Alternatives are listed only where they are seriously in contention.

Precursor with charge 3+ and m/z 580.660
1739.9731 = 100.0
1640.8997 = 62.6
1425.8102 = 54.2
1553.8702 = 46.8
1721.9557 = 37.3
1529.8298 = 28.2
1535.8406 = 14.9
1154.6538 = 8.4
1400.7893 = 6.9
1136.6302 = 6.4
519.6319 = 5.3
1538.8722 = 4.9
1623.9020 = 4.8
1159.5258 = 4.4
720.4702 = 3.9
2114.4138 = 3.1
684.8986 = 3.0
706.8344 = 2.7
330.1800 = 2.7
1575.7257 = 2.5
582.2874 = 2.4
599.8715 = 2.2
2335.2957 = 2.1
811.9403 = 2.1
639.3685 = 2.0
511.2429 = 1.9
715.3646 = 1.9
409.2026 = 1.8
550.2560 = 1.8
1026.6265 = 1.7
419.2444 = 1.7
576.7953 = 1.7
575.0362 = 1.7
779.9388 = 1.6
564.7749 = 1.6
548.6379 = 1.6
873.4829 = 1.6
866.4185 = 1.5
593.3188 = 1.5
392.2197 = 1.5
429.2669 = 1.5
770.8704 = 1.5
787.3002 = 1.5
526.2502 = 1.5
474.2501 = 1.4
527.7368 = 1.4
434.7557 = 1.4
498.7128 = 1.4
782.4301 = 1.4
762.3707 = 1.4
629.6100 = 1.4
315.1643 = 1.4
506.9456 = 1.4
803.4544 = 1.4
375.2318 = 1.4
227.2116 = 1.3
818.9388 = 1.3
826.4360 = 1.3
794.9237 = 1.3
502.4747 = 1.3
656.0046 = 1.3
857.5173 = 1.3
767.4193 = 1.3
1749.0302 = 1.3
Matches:
* VSQGK(+86.04)EPAHLLSLFK	90%
Mods: hydroxyisobutyrylation on K5 | Elemental formula: C80H130N20O23 | Calculated mass: 1738.9618 Da | Intensity explained: 66% | Bonds covered: 8 of 14 | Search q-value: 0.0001 | Organism: Mus musculus | Measured neutral mass: 1738.958 Da | Order taken from the database: P7-A8, L10-K15
Fragment annotation: 720.47 = y6; 857.52 = y7; 429.27 = y7++; 1154.65 = y10; 684.90 = y11++; 1425.81 = y12; 1553.87 = y13; 1640.90 = y14; 315.16 = b3; 715.36 = b6; 1136.63 = y10-H2O; 1535.84 = y13-H2O; 811.94 = y14-H2O++; 866.42 = b8-NH3; 1739.97 = precursor

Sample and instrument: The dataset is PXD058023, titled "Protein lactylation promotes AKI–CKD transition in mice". Sample origin: Mus musculus. Sample conditions: material: kidney. Enzyme: trypsin. MS instrument: timsTOF Pro. The peak lists were processed by MaxQuant, which moves fragments of known charge to their 1+ m/z.